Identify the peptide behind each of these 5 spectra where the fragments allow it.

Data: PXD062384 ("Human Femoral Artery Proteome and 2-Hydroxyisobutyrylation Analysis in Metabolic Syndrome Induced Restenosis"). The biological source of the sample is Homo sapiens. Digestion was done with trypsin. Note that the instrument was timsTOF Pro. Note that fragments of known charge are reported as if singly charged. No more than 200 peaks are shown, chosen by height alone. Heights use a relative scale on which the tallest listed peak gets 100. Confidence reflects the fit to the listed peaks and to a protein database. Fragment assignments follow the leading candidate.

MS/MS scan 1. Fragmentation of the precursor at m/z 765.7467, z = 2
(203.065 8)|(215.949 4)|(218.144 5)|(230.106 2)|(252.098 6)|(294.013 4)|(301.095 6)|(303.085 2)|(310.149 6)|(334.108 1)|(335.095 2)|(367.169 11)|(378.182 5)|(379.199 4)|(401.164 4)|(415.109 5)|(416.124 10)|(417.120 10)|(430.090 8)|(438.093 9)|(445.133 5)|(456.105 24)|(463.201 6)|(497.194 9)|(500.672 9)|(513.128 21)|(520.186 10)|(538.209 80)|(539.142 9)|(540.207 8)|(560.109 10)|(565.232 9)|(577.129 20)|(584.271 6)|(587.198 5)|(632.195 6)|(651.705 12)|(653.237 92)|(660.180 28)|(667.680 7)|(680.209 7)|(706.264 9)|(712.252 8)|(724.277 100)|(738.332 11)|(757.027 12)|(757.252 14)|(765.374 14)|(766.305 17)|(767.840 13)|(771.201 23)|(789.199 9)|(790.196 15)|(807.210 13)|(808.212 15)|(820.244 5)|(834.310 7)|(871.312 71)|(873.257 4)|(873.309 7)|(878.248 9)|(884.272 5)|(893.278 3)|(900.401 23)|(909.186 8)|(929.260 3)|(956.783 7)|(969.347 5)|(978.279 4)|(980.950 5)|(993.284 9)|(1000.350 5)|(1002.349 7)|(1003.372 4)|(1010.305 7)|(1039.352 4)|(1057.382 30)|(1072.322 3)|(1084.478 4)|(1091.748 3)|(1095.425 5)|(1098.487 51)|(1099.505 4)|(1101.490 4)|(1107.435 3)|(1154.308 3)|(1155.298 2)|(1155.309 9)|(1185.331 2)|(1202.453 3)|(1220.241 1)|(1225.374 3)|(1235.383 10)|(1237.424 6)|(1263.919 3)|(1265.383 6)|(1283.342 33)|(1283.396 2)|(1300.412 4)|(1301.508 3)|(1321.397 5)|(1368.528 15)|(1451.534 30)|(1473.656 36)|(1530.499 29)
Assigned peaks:
378.18,y3 +C[Carbamidomethyl]AK
538.21,y4 +C[Carbamidomethyl]
653.24,y5 +D
724.28,y6 +A
871.31,y7 +M[Oxidation]
1000.35,y8 +E
500.67,y8^2
1057.38,y9 +G
660.18,b5
807.21,b6 +M[Oxidation]
878.25,b7 +A
993.28,b8 +D
706.26,y6-H2O
1039.35,y9-H2O
520.19,y9-H2O^2
513.13,b4-H2O
789.20,b6-H2O
632.20,a5
757.25,p-NH3^2
1530.50,p
334.11,int(GEM[Oxidation])
Best match: ET[Phospho]YGEM[Oxidation]ADC[Carbamidomethyl]C[Carbamidomethyl]AK
ID confidence: low, 60%
Competing matches: ETY[Phospho]GEM[Oxidation]ADC[Carbamidomethyl]C[Carbamidomethyl]AK, very low, 30%
The peaks do not settle the modification site.
Organism: Homo sapiens

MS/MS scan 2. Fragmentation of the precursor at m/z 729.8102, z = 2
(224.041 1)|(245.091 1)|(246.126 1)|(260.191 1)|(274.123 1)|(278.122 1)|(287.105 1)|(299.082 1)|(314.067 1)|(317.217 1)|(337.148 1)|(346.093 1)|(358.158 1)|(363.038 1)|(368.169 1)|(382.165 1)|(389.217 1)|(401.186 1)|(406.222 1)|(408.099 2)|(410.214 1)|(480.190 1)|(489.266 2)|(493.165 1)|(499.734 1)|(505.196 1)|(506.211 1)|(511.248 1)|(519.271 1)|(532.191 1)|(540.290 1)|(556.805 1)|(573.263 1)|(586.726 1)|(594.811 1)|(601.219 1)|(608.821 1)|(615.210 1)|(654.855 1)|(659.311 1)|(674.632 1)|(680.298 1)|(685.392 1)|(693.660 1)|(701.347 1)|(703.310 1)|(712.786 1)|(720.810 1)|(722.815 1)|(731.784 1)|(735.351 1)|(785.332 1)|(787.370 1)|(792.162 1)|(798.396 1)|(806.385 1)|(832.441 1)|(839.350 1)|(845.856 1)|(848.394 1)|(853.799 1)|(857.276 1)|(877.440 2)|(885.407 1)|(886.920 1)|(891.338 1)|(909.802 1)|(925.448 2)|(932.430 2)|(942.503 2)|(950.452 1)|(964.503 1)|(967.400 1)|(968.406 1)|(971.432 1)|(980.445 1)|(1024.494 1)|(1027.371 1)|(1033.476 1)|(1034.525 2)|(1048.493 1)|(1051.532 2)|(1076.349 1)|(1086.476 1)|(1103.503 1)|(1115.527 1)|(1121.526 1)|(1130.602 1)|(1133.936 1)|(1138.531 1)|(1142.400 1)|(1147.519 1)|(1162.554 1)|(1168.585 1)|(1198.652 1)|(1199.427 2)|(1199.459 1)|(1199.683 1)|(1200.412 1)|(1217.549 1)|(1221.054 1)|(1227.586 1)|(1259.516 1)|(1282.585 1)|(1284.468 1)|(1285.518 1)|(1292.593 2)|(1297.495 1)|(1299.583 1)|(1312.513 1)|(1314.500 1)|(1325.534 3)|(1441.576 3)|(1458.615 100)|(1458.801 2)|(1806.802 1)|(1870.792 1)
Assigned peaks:
317.22,y3 +GIK
511.25,y5 +GD[Cation:Na]
964.50,y9
1051.53,y10 +S
408.10,b3 +C[Carbamidomethyl]SC[Carbamidomethyl]
1142.40,b10
1199.43,b11 +G
1312.51,b12 +I
720.81,p-H2O^2
1458.62,p
Best match: C[Carbamidomethyl]SC[Carbamidomethyl]SPGWIGDGIK and a sodium ion in place of a proton (+21.982 Da), position not fixed by the fragments
ID confidence: low, 40%

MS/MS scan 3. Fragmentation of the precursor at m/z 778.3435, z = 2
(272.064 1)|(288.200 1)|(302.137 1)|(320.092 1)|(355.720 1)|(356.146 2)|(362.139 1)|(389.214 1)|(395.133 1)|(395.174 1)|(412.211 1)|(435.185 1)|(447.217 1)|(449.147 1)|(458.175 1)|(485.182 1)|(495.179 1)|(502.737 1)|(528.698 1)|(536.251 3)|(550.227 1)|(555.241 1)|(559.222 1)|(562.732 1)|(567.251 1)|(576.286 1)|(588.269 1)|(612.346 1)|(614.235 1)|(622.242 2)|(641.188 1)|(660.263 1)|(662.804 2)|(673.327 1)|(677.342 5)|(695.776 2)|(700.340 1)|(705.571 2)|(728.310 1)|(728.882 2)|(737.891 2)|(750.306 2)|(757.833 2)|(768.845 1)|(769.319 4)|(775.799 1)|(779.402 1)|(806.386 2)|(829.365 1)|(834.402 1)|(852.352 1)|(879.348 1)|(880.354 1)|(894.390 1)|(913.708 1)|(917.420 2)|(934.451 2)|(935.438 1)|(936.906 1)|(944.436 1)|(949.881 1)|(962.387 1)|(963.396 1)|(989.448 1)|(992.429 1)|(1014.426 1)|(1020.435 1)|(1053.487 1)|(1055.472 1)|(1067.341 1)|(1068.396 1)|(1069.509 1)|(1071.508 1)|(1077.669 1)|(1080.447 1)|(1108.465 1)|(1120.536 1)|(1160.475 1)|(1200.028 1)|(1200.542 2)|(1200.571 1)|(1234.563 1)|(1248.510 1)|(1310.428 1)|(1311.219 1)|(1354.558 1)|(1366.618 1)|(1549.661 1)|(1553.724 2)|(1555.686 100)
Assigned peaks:
288.20,y2 +LR
576.29,y4 +QC[Carbamidomethyl]
677.34,y5 +T
806.39,y6 +E
934.45,y7 +Q
1071.51,y8 +H
536.25,y8^2
1200.54,y9 +E
356.15,b3 +[Delta:H(2)C(2)]-EAE
485.18,b4 +E
622.24,b5 +H
750.31,b6 +Q
879.35,b7 +E
1108.47,b9 +TQ
395.17,y6-NH3^2
917.42,y7-NH3
1053.49,y8-H2O
962.39,b8-H2O
1555.69,p
963.40,b8-H2O 13C
Best match: [Delta:H(2)C(2)]-EAEEHQETQC[Carbamidomethyl]LR
ID confidence: medium, 80%

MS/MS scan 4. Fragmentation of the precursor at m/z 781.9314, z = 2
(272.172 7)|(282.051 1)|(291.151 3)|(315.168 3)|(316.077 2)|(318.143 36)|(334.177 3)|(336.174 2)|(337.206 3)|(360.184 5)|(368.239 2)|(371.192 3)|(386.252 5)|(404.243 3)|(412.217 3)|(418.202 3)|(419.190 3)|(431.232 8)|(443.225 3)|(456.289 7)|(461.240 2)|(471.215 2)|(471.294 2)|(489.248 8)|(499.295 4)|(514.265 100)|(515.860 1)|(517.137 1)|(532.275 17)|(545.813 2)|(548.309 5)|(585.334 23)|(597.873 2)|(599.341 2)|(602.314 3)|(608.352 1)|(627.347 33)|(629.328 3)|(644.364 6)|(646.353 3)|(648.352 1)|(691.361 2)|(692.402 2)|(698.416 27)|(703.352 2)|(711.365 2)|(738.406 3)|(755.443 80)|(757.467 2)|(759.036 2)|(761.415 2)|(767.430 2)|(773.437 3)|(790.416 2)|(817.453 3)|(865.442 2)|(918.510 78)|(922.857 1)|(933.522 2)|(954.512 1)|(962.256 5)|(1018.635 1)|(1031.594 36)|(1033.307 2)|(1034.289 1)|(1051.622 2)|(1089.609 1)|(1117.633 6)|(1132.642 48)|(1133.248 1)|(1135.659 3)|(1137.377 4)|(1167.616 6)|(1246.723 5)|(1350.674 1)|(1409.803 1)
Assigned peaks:
272.17,y2 +PR
456.29,y4 +AL
585.33,y5 +E
698.42,y6 +I
755.44,y7 +G
918.51,y8 +Y
1031.59,y9 +L
1132.64,y10 +T
318.14,b3 +[Delta:H(2)C(2)]-AGY
431.23,b4 +L
532.28,b5 +T
865.44,b8 +LYG
738.41,y7-NH3
514.27,b5-H2O
627.35,b6-H2O
790.42,b7-H2O
334.18,int(GYL)
371.19,int(GIEA)
Best match: [Delta:H(2)C(2)]-AGYLTLYGIEALPR
ID confidence: fairly high, 85%
Modifications: an acetaldehyde adduct on the N-terminus
Organism: Homo sapiens

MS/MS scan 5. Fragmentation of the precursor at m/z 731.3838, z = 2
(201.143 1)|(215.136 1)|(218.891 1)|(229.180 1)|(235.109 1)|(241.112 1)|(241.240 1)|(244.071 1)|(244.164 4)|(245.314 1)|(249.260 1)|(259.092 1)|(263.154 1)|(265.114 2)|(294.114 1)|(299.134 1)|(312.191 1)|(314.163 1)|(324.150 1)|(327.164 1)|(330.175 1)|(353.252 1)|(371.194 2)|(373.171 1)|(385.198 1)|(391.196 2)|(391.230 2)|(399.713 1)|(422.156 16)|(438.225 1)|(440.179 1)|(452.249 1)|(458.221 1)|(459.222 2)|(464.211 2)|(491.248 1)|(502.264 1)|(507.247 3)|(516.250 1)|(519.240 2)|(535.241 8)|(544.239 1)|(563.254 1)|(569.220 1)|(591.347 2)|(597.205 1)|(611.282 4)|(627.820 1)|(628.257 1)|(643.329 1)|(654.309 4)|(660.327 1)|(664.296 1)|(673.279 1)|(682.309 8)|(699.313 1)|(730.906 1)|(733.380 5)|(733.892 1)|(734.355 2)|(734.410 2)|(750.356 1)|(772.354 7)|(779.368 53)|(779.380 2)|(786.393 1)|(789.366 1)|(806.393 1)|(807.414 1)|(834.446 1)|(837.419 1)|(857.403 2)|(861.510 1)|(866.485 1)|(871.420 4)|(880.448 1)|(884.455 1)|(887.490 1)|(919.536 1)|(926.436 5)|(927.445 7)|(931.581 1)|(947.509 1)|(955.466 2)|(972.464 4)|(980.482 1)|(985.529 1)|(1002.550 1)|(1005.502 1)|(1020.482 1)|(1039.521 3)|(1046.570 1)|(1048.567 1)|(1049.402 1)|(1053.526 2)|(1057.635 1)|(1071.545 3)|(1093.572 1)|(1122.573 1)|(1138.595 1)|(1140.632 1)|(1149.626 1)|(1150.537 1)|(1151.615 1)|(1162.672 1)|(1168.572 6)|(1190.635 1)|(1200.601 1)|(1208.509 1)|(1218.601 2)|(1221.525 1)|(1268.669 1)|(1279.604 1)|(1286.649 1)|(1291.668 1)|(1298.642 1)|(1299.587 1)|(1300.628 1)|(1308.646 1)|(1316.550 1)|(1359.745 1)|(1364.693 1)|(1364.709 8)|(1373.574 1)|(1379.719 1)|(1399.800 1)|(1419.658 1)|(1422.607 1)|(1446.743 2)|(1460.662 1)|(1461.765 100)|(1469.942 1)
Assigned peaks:
244.16,y2 +PK
391.23,y3 +F
591.35,y5 +TV
1138.60,y10
1364.71,y12 +PE
324.15,b3 +PPE
544.24,b5 +GY
673.28,b6 +E
772.35,b7 +V
871.42,b8 +V
972.46,b9 +T
1071.55,b10 +V
1218.60,b11 +F
1053.53,b10-H2O
1200.60,b11-H2O
1461.77,p
Best match: PPEGYEVVTVFPK
ID confidence: fairly high, 90%
Modifications: none
Formula: C70H104N14O20
Organism: Homo sapiens